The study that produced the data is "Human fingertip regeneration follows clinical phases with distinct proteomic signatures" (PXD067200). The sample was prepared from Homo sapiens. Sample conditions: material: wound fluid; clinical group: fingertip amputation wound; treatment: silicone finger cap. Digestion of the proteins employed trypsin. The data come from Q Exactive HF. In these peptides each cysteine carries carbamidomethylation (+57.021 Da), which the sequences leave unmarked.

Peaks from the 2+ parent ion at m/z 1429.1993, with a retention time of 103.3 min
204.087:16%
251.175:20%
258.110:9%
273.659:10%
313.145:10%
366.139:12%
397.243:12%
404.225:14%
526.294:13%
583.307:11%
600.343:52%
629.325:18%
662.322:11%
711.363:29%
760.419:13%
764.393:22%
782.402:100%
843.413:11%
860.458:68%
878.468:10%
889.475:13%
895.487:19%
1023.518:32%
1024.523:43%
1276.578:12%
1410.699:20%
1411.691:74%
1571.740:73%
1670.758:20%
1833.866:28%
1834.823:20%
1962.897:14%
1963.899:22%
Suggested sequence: [Acetyl]-LLQEGQALEYVCPSGFYPYPVQTR
Assignment confidence: probable, 90%
Close rivals: n/a
Share of listed intensity explained: 81%
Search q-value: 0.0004
Protein: Complement factor B (CFB, P00751)
Taxon: Homo sapiens
Neutral mass: 2856.384 Da
Residues the ladder does not order: L1-Q3, Y10-V11, P13-F16, P18-Y19, P20-V21, Q22-R24
Identified fragments:
b7: 782.402
y12: 1411.691
y13: 1571.740
y7: 860.458
y5: 600.343
b9: 1024.523
y8: 1023.518
b6: 711.363
y15: 1833.866
b7-H2O: 764.393
y16 iso1: 1963.899
b15-NH3: 1670.758
b2-H2O: 251.175
b8: 895.487
y3: 404.225
y16: 1962.897
b4: 526.294
b3: 397.243
b5: 583.307
b8-NH3: 878.468
internal QE: 258.110